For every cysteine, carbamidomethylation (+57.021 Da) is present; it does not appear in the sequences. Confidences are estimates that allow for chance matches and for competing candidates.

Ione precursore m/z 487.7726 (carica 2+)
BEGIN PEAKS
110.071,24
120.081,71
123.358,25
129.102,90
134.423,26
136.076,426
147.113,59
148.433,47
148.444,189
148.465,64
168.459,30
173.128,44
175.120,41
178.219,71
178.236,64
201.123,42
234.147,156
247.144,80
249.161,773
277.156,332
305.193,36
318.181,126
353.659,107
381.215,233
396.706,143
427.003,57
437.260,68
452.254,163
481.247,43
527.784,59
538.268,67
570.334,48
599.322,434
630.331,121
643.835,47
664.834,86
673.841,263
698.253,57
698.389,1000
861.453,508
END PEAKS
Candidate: IYVFAFSK (confident)
Modified residues: none; Formula: C50H71N9O11; Backbone bonds with an ion: 7 of 7; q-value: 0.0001; Stretches of unproven order: none
Fragment ions:
* 120.081 = F immonium
* 129.102 = y1-H2O
* 136.076 = Y immonium
* 147.113 = y1
* 234.147 = y2
* 247.144 = internal VF
* 249.161 = a2
* 277.156 = b2
* 318.181 = internal VFA
* 381.215 = y3
* 452.254 = y4
* 481.247 = internal YVFA
* 599.322 = y5
* 698.389 = y6
* 861.453 = y7

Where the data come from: Proteins were digested with trypsin. The instrument was Orbitrap Fusion Lumos, and the fragmentation method was HCD.